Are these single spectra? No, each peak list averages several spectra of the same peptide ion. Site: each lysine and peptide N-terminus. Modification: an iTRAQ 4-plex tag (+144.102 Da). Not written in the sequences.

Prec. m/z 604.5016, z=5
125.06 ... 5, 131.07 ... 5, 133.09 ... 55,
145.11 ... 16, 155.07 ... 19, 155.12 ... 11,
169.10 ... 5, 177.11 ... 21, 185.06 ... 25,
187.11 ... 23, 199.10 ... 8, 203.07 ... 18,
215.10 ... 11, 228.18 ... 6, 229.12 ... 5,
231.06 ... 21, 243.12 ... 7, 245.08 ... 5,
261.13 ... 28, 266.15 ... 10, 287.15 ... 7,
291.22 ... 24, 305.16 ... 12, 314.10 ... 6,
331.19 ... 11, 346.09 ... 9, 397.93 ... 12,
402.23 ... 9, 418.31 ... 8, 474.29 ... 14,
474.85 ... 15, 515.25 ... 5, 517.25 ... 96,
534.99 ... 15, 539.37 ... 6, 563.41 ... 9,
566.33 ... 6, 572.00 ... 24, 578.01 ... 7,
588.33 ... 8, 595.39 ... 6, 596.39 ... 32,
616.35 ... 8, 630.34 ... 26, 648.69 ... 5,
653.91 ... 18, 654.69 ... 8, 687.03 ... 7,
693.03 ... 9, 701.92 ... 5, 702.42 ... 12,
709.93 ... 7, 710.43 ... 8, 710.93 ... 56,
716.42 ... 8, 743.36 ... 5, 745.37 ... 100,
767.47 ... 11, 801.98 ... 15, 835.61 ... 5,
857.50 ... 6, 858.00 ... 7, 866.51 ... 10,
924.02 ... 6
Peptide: WADIDVDDDES[+79.9663]INDNEIKKK, 99%
Monoisotopic mass: 3017.4718 Da | Explained intensity: 62%
Fragment matches: intact tag = 145.11, int. DV-CO = 187.11, int. DD-CO = 203.07, int. DV = 215.10, int. DI = 229.12, int. DD = 231.06, int. DE = 245.08, y1 = 291.22, b1 = 331.19, int. DDD = 346.09, y6+++ = 397.93, b2 = 402.23, y3++ = 418.31, y8+++ = 474.29, y4++ = 474.85, b3 = 517.25, y5++ = 539.37, y2 = 563.41, y6++ = 596.39, b4 = 630.34, y7++ = 653.91, y8-H2O++ = 701.92, y8-NH3++ = 702.42, y8++ = 710.93, b5 = 745.37, y9++ = 767.47, y10-H3PO4++ = 801.98, y3 = 835.61, y11-H3PO4++ = 866.51, y12-H3PO4++ = 924.02

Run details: Biological source: Plasmodium falciparum. The fragments were produced by HCD.